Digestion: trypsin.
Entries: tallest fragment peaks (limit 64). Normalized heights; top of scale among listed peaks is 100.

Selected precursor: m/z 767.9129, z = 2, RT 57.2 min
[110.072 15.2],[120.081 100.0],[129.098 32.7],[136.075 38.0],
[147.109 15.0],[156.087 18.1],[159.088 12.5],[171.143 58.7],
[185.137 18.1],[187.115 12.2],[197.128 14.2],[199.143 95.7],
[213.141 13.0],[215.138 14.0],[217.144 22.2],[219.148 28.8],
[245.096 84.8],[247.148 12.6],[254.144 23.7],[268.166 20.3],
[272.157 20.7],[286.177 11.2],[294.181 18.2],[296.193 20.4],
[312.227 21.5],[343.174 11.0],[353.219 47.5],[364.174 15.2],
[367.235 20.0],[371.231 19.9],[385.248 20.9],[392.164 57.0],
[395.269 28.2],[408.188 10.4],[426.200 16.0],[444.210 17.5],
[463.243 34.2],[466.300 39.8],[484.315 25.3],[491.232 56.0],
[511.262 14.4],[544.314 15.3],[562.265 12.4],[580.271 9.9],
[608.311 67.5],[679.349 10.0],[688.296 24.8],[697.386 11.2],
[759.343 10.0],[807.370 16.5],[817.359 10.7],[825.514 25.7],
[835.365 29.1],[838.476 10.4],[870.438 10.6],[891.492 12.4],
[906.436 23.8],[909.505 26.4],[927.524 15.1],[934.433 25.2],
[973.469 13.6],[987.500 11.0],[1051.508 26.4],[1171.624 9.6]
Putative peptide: VVITAPSSTAPM(ox)FVV - 90% / VVITAPSSTAP(ox)MFVV - 5%
Too few site-determining ions to place the modification firmly.
Precursor error: -0.0 ppm; Explained intensity: 43%; Bonds covered: 7 of 14; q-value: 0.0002; Order taken from the database: T4-A5, P6-T9, F13-V15
Peak assignments (first sequence): 511.262 = y_4, 608.311 = y_5, 679.349 = y_6, 1051.508 = y_10, 199.143 = b_2, 312.227 = b_3, 484.315 = b_5, 927.524 = b_10, 1171.624 = b_12, 544.314 = y_5-CH4SO, 395.269 = b_4-H2O, 466.300 = b_5-H2O, 838.476 = b_9-H2O, 909.505 = b_10-H2O, 268.166 = internal ITA-H2O, 286.177 = internal ITA, 385.248 = internal VITA, 392.164 = internal PM(ox)F, 444.210 = internal PSSTA, 491.232 = internal PM(ox)FV, 120.081 = immonium F